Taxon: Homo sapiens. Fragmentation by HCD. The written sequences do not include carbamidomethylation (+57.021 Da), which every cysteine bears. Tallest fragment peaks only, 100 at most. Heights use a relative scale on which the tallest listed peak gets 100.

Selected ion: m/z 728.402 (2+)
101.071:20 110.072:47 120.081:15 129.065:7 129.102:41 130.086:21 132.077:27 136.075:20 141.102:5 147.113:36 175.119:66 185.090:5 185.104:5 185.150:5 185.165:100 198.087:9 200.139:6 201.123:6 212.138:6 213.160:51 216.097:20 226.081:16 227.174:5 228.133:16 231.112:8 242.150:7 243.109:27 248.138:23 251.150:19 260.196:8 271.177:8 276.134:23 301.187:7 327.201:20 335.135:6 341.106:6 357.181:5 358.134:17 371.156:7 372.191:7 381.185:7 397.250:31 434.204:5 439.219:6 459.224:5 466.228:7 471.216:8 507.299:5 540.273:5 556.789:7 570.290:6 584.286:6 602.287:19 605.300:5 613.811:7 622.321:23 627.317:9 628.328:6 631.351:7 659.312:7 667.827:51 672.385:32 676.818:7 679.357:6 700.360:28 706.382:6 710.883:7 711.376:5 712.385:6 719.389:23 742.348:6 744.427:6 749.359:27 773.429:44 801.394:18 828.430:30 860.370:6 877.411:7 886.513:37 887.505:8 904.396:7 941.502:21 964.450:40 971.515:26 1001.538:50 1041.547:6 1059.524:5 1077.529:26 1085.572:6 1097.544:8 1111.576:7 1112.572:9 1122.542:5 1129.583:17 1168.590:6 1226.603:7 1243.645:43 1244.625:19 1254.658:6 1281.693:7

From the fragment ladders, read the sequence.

For the precursor at m/z 728.402 in charge state 2+, the neutral mass is 1454.789 Da.

y ladder, starting at 19.018 for water plus a proton, read from the C-terminus:
y1 147.113: +128.095 = K
y2 260.196: +113.083 = L/I
y3 397.250: +137.054 = H
y5 672.385: +275.135 = maybe F + Q, or K + M(+15.99); order not shown
y6 773.429: +101.044 = T
y7 886.513: +113.084 = L/I
y8 1001.538: +115.025 = D
y9 1129.583: +128.045 = Q
y10 1243.645: +114.062 = N
Last y -> MH+ (whole peptide): 212.15 = maybe L/I + V; order not shown

b fragments, read from the N-terminus, starting with one proton (1.007):
b2 213.160: +212.153 = maybe L/I + V; order not shown
b3 327.201: +114.041 = N
b5 570.290: +243.089 = maybe D + Q, or E + N, or G + W; order not shown

That gives <212.153>NQDLT<275.135>HLK; these steps do not settle the rest. I and L are not distinguished.

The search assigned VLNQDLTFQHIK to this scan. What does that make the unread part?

212.153 Da is VL, whose residues add up to 212.152.
275.135 Da is FQ, whose residues add up to 275.127.
The whole peptide comes to 1454.788 Da, against 1454.789 measured.

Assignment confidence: secure
Annotated peaks:
mz,ion
185.165,a2+
213.160,b2+
1001.538,y8+
110.072,imm. H
773.429,y6+
1243.645,y10+
129.102,y1-H2O+
886.513,y7+
147.113,y1+
672.385,y5+
397.250,y3+
622.321,y10++
719.389,p-H2O++
130.086,y1-NH3+
101.071,imm. Q
327.201,b3+
358.134,internal NQD
1129.583,y9+
120.081,imm. F
1112.572,y9-NH3+
260.196,y2+
471.216,internal LNQD
556.789,y9-NH3++
613.811,y10-NH3++
1226.603,y10-NH3+
1111.576,y9-H2O+
570.290,b5+
1041.547,b9-H2O+
507.299,y4-H2O+